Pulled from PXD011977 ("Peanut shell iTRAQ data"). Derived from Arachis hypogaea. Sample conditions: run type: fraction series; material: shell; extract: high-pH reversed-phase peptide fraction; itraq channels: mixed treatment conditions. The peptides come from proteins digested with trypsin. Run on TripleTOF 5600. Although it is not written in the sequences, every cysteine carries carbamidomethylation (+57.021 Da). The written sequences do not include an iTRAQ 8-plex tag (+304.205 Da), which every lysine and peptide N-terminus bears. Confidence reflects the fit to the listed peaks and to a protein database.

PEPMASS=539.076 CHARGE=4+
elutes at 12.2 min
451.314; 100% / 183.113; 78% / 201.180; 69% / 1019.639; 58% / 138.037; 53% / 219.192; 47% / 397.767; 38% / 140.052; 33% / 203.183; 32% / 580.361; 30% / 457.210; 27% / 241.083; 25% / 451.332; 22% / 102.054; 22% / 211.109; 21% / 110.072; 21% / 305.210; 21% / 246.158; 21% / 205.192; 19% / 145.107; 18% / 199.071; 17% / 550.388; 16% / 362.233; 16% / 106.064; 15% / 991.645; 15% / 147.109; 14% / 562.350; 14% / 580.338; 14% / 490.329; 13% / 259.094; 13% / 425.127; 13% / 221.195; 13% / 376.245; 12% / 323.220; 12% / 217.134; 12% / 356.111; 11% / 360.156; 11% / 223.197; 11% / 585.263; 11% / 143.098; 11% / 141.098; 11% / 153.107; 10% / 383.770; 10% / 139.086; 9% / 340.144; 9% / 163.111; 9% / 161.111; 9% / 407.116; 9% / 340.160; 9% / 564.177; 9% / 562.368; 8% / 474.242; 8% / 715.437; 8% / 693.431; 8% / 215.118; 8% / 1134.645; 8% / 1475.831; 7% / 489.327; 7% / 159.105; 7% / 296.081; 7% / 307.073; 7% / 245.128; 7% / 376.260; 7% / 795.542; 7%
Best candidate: GKPQPPFDQVK
Reliability: 0.99
Runners-up: nothing close
Mods: only the fixed ones; Matched intensity: 23%; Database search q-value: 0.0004; Measured neutral mass: 2152.275 Da; Order not fixed by the main ion series: P3-Q4, P5-D8
Assigned peaks:
451.314; 100% y_1 / 183.113; 78% n/a / 201.180; 69% n/a / 1019.639; 58% b_4 / 138.037; 53% n/a / 219.192; 47% n/a / 397.767; 38% b_2++ / 140.052; 33% n/a / 203.183; 32% n/a / 580.361; 30% n/a / 457.210; 27% n/a / 241.083; 25% n/a / 451.332; 22% n/a / 102.054; 22% n/a / 211.109; 21% n/a / 110.072; 21% n/a / 305.210; 21% tag ion / 246.158; 21% n/a / 205.192; 19% n/a / 145.107; 18% n/a / 199.071; 17% n/a / 550.388; 16% y_2 / 362.233; 16% b_1 / 106.064; 15% n/a / 991.645; 15% a_4 / 147.109; 14% n/a / 562.350; 14% n/a / 580.338; 14% n/a / 490.329; 13% n/a / 259.094; 13% n/a / 425.127; 13% n/a / 221.195; 13% n/a / 376.245; 12% n/a / 323.220; 12% n/a / 217.134; 12% n/a / 356.111; 11% n/a / 360.156; 11% n/a / 223.197; 11% n/a / 585.263; 11% n/a / 143.098; 11% n/a / 141.098; 11% n/a / 153.107; 10% n/a / 383.770; 10% n/a / 139.086; 9% n/a / 340.144; 9% n/a / 163.111; 9% n/a / 161.111; 9% n/a / 407.116; 9% n/a / 340.160; 9% n/a / 564.177; 9% n/a / 562.368; 8% n/a / 474.242; 8% n/a / 715.437; 8% n/a / 693.431; 8% n/a / 215.118; 8% n/a / 1134.645; 8% y_7 / 1475.831; 7% b_8 / 489.327; 7% n/a / 159.105; 7% n/a / 296.081; 7% n/a / 307.073; 7% n/a / 245.128; 7% n/a / 376.260; 7% n/a / 795.542; 7% n/a